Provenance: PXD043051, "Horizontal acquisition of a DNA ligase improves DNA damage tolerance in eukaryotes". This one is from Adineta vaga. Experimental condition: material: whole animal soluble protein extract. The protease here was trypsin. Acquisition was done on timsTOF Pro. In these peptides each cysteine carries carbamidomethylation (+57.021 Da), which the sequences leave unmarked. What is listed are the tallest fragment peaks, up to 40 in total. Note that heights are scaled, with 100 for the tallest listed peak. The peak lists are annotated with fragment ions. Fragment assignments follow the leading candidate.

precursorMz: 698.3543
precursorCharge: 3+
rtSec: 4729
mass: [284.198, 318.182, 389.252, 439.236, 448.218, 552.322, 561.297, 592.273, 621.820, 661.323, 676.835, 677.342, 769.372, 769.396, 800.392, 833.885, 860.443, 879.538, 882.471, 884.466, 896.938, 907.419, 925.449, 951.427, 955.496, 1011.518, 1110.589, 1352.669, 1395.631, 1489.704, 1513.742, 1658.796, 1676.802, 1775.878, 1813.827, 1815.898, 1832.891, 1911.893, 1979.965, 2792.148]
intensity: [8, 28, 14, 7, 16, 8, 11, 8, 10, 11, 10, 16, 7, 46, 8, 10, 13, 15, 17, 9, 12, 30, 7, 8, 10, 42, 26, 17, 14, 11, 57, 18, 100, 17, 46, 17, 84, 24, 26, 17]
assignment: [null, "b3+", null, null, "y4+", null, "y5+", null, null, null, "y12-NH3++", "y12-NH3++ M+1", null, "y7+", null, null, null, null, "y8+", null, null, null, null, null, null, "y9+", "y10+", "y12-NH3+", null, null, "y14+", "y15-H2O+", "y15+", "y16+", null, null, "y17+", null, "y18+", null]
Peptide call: LFGVYGSQMVELAHLTGDR [0.99]
Chemical formula: C93H145N25O28S
Theoretical neutral mass: 2092.0412 Da
Mass error: -0.0 ppm
Explained intensity: 62%
Backbone bonds with an ion: 11 of 18
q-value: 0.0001
Residues whose order the peaks leave open: G6-M9, A13-H14, T16-R19